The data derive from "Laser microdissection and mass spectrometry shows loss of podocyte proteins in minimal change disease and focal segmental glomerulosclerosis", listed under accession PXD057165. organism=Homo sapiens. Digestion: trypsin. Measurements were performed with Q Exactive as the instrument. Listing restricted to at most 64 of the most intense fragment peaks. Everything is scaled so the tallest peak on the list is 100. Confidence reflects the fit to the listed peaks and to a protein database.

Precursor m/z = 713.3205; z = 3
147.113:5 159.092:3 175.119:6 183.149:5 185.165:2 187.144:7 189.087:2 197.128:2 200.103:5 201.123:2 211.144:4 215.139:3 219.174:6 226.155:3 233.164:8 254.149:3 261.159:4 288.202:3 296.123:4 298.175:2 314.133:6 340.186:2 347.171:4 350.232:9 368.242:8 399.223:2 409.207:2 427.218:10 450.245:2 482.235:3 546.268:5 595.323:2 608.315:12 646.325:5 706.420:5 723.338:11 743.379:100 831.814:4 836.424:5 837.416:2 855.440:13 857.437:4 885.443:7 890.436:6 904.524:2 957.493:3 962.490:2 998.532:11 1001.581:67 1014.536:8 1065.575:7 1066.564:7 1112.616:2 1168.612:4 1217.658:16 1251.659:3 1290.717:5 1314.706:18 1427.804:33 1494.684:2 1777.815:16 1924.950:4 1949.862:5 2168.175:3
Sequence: STGDPWLTDGSYLDGTGFAR and a sodium ion in place of a proton (+21.982 Da), position not fixed by the fragments (40%)
Fragment matches: [(1777.815, "y16"), (608.315, "y6"), (723.338, "y7"), (175.119, "y1"), (836.424, "y8"), (1949.862, "y18"), (159.092, "Imm-W"), (450.245, "y4"), (189.087, "b2"), (1494.684, "y14")]